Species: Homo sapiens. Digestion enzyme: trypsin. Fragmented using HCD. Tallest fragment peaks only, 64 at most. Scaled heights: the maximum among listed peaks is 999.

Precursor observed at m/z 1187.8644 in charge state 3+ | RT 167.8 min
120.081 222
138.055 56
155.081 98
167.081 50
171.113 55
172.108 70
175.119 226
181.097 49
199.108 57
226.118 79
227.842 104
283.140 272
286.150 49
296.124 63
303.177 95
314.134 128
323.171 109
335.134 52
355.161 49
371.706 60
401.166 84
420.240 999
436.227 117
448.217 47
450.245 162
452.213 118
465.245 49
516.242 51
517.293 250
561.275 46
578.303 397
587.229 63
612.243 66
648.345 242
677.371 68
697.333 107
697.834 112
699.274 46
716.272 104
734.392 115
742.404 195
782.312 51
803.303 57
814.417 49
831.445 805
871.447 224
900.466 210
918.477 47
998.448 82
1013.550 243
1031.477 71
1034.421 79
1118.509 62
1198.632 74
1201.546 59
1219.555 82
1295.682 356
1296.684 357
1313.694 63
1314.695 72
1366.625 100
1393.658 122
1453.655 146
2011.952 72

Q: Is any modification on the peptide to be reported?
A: Yes. Modification entry: a TMTpro tag on the N-terminus, carbamidomethylation on C6 and phosphorylation on S22.

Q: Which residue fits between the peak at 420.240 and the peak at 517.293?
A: A gap of 97.053 fits proline (P), residue mass 97.053.

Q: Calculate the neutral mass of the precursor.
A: 3560.571 Da, where the mass equals 3 times (m/z − 1.00728).

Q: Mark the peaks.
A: y1 +R = 175.119; y2 +Q = 303.177; y3 +F = 450.245; y4 +Q = 578.303; y5 +V = 677.371; y6 +G = 734.392; y7 +P = 831.445; y8 +S(+79.97) = 998.448; y12 = 1393.658; y12++ = 697.333; b1 +(+304.21)-D = 420.240; b2 +P = 517.293; b4 +PQ = 742.404; b5 +E = 871.447; b6 +C(+57.02) = 1031.477; b7 +S = 1118.509; b8 +T = 1219.555; b9 +F = 1366.625; b10 +S = 1453.655; y2-NH3 = 286.150; y4-NH3 = 561.275; y7-NH3 = 814.417; y8-H3PO4 = 900.466; y9-H3PO4 = 1013.550; y11-H3PO4 = 1198.632; y12-H3PO4 = 1295.682; y12-H3PO4++ = 648.345; b8-H2O = 1201.546; int(PG) = 155.081; int(PT-CO) = 171.113; int(PT-H2O) = 181.097; int(PT) = 199.108; int(PQ) = 226.118; int(PGQ) = 283.140; int(PTD-H2O) = 296.124; int(PTD) = 314.134; int(PPQ) = 323.171; int(PQE) = 355.161; int(SPTD) = 401.166; int(PPQE) = 452.213; int(PTDSGE) = 587.229; int(PPQEC(+57.02)) = 612.243; int(PPQEC(+57.02)S) = 699.274; Imm-F = 120.081; y12++ isotope = 697.834; y12-H3PO4 isotope = 1296.684

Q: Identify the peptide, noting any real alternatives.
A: (+304.21)-DPPQEC(+57.02)STFSPTDSGEEPGQLS(+79.97)PGVQFQR
Confidence in the match: 99%

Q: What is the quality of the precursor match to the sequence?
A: The error is -0.4 ppm relative to the theoretical m/z of 1187.8649.

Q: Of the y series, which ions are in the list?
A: y1, y2, y3, y4, y5, y6, y7, y8 and y12.

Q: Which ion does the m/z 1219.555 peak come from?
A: The peak at m/z 1219.555 comes from b8, that is, the first 8 residues (DPPQECST), charge 1+.